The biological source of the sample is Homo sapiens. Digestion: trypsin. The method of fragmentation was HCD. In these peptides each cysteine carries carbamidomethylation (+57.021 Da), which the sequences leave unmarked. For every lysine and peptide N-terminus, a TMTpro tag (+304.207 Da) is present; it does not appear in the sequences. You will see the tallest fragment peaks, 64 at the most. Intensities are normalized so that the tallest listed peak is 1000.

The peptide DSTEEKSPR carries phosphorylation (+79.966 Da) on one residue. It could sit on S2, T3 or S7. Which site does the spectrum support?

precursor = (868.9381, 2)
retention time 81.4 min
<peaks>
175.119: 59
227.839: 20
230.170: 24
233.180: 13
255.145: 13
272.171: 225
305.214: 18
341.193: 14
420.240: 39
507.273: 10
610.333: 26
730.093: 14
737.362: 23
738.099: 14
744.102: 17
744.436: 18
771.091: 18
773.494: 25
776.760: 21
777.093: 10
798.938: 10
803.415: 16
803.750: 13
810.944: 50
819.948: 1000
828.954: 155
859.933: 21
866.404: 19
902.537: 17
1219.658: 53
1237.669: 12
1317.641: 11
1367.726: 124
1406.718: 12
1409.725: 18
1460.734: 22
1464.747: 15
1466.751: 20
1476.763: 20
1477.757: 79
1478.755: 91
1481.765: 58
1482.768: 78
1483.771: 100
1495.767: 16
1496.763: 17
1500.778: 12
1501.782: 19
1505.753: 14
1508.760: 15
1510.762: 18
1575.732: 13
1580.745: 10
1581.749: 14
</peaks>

It sits on S7: DSTEEKS(+79.97)PR. Take b4 at 737.362 and b5 at 866.404: this evidence fits S7 and not T3. The assignment to S7 agrees with b2 at 507.273, b4 at 737.362 and b5 at 866.404, while the assignment to S2 does not.

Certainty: secure, 99%
Peak annotations: 175.119 -> y1, 272.171 -> y2, 1317.641 -> y8, 420.240 -> b1, 507.273 -> b2, 737.362 -> b4, 866.404 -> b5, 255.145 -> y2-NH3, 341.193 -> y3-H3PO4, 773.494 -> y4-H3PO4, 902.537 -> y5-H3PO4, 1219.658 -> y8-H3PO4, 610.333 -> y8-H3PO4^2, 1367.726 -> b7-H3PO4, 819.948 -> p-H3PO4^2, 859.933 -> p-H2O^2, 305.214 -> whole tag